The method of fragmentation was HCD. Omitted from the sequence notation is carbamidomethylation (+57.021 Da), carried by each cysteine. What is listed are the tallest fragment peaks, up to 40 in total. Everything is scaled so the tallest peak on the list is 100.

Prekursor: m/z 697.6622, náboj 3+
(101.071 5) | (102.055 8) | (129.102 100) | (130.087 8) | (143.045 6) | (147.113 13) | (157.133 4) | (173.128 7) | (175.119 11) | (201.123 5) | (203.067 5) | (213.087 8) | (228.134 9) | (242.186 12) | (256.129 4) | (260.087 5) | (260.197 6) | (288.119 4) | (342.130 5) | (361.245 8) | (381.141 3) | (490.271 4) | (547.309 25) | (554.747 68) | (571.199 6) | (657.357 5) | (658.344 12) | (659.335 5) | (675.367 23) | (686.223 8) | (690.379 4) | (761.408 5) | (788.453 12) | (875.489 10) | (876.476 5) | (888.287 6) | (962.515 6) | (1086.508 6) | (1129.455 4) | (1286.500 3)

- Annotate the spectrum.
  m/z 147.11: y(1)
m/z 260.20: y(2)
m/z 361.25: y(3)
m/z 547.31: y(5)
m/z 675.37: y(6)
m/z 788.45: y(7)
m/z 875.49: y(8)
m/z 962.52: y(9)
m/z 242.19: b(2)
m/z 1129.46: b(10)
m/z 129.10: y(1)-H2O
m/z 130.09: y(1)-NH3
m/z 657.36: y(6)-H2O
m/z 658.34: y(6)-NH3
m/z 1286.50: b(12)-NH3
m/z 288.12: internal GET
m/z 342.13: internal PDE
m/z 571.20: internal PDEND
m/z 686.22: internal PDENDD
m/z 101.07: imm Q
m/z 102.06: imm E

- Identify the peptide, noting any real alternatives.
  #1 IKPDENDDSDSSLQGETLK	99%